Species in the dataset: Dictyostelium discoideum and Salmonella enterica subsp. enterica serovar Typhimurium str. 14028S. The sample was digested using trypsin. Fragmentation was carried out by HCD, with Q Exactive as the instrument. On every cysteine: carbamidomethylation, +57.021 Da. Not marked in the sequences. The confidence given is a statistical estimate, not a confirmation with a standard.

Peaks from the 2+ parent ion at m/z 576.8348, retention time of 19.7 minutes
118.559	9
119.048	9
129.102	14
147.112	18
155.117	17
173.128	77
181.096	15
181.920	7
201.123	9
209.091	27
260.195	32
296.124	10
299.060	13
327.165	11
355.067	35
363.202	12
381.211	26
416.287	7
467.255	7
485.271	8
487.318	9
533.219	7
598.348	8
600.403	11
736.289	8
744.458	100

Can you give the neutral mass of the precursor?
Take the m/z, subtract 1.00728, multiply what remains by 2, and you get 1151.655 Da.

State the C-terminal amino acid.
K, lysine.

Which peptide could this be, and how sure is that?
(-17.03)-QPSIGSLAGVIK
Assignment confidence: 99%

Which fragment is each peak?
y8 744.458 | internal SI-CO 173.128 | y2 260.195 | b2 209.091 | y1 147.112 | a2 181.096 | y1-H2O 129.102 | y6 600.403 | b3 296.124 | y5 487.318 | internal SI 201.123 | y4 416.287

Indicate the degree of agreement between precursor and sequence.
The error is 0.0 ppm relative to the theoretical m/z of 576.8348.

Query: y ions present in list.
y1, y2, y4, y5, y6 and y8.

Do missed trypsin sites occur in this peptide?
It has none.

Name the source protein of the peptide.
Rho GTPase-activating protein gacW (gacW, Q54G18, Dictyostelium discoideum), residues 648 to 659.